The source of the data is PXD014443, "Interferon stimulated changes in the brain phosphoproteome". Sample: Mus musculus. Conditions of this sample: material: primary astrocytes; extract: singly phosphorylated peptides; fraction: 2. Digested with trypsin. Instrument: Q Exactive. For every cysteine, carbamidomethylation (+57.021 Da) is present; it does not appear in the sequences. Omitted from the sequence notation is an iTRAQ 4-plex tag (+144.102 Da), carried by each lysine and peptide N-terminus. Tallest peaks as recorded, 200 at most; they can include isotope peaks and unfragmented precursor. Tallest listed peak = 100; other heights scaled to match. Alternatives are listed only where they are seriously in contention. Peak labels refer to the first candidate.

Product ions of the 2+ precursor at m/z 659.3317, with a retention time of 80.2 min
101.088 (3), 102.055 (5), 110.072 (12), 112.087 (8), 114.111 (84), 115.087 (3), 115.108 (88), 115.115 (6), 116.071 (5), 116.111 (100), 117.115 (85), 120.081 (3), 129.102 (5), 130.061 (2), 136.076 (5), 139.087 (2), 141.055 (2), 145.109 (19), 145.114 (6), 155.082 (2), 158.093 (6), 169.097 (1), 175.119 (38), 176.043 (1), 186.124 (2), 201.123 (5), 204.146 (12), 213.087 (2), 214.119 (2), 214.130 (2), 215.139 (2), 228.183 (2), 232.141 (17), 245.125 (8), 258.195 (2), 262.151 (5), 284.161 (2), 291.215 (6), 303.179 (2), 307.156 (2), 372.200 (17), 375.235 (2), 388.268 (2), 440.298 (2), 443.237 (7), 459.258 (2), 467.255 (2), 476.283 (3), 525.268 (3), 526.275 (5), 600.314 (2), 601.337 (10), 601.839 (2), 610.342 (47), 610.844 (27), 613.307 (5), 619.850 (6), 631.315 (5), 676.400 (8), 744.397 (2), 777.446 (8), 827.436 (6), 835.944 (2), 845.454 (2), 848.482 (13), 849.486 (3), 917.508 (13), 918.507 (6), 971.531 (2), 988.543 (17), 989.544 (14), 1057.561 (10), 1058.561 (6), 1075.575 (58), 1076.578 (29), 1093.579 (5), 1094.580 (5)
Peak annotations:
ion	m/z
y1+	175.119
y2+	262.151
y3+	375.235
y4+	476.283
y6+	676.400
y7+	777.446
y8+	848.482
b1+	232.141
b2+	303.179
y1-NH3+	158.093
y2-NH3+	245.125
y4-NH3+	459.258
y9-H3PO4+	917.508
y10-H3PO4+	988.543
b3-H3PO4+	372.200
b4-H3PO4+	443.237
b6-H3PO4+	631.315
b7-H3PO4+	744.397
b8-H3PO4+	845.454
a1+	204.146
precursor-H3PO4++	610.342
int(SL)	201.123
int(LT)	215.139
imm. R-NH3	112.087
tag ion	145.109
reporter ion	114.111
reporter ion	115.108
reporter ion	115.115
reporter ion	116.111
reporter ion	117.115
precursor-H3PO4++ isotope	610.844
y8+ isotope	849.486
y9-H3PO4+ isotope	918.507
y10-H3PO4+ isotope	989.544
Potential peptides:
  SAS[Phospho]ATSLTLSR, probability 0.99
PTMs: phosphorylation on S3
Elemental formula: C48[13C]3H93N15[15N]O22P
Calculated monoisotopic mass: 1316.6459 Da
Cleavages seen: 9 of 10
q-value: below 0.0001
Species: Mus musculus
Precursor neutral mass: 1316.649 Da
Residues the ladder does not order: S6-L7